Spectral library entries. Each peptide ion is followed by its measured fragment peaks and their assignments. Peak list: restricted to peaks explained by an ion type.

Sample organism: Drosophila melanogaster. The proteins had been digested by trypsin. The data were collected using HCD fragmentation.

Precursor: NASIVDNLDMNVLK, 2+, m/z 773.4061
129.1030  8 y1-H2O
130.0871  6 y1-NH3
147.1136  11 y1
158.0932  38 a2
169.0615  9 b2-NH3
173.1293  21 internal-SI-CO
186.0882  73 b2
201.1244  19 internal-SI
245.1257  8 a3
255.1099  100 b3-H2O
256.0951  5 b3-NH3
260.1981  15 y2
273.1206  24 b3
359.2673  5 y3
368.1942  33 b4-H2O
386.2051  8 b4
458.1910  5 internal-DNLD
473.3105  14 y4
604.3516  19 y5
719.3790  21 y6
832.4634  8 y7
946.5065  22 y8
1044.5120  5 y9-NH3
1061.5344  50 y9
1143.5837  5 y10-NH3
1160.6034  61 y10
1273.6887  17 y11
1360.7218  16 y12
How sure: almost certain

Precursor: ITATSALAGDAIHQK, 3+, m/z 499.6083
101.0718  65 Imm-Q
110.0721  35 Imm-H
129.1030  57 y1-H2O
130.0869  17 y1-NH3
147.1132  23 y1
187.1450  68 a2
197.1296  28 b2-H2O
215.1401  43 b2
412.2321  53 y3
527.2839  24 b6-H2O
596.3536  30 y5
768.4034  96 y7
839.4417  100 y8
952.5259  45 y9
How sure: almost certain